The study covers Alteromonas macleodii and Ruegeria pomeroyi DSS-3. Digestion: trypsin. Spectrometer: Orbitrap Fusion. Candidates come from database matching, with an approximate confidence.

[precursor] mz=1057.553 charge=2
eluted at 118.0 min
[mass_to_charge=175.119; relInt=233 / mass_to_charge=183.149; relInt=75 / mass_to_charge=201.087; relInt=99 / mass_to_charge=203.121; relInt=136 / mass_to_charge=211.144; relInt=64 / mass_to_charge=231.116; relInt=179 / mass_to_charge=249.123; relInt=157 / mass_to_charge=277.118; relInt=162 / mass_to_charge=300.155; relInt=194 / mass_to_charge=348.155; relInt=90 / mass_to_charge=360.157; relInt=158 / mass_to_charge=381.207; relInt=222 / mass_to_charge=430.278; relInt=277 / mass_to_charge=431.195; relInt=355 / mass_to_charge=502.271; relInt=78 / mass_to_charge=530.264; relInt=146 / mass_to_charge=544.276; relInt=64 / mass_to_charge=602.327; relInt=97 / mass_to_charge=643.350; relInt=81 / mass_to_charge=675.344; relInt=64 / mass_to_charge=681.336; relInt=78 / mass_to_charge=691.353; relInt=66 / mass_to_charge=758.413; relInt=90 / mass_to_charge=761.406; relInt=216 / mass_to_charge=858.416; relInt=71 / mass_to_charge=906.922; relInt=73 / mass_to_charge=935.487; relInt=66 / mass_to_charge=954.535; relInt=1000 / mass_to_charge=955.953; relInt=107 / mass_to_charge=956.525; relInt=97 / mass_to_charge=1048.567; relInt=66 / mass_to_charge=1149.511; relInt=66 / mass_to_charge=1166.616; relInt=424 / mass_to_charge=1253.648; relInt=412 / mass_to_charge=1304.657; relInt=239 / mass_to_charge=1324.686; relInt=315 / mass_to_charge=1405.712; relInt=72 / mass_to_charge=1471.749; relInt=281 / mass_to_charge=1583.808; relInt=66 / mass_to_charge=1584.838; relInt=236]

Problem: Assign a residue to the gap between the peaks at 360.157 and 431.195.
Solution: Taking the difference yields 71.038, in agreement with alanine (A), residue mass 71.037.

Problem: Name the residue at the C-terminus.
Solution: R, arginine.

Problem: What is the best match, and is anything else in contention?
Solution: MVEAVLFASPDPVGVGDLAAR
Confidence in the match: almost certain

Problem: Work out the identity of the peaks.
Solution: y10 954.535, y12 1166.616, y13 1253.648, b4 431.195, y14 1324.686, y15 1471.749, y4 430.278, y16 1584.838, y1 175.119, int VEA 300.155, b2 231.116, b3 360.157, b5 530.264, a2 203.121, int EA 201.087, y6 602.327, y8 758.413, b6 643.350, a5 502.271

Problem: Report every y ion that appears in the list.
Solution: y1, y4, y6, y8, y10, y12, y13, y14, y15 and y16.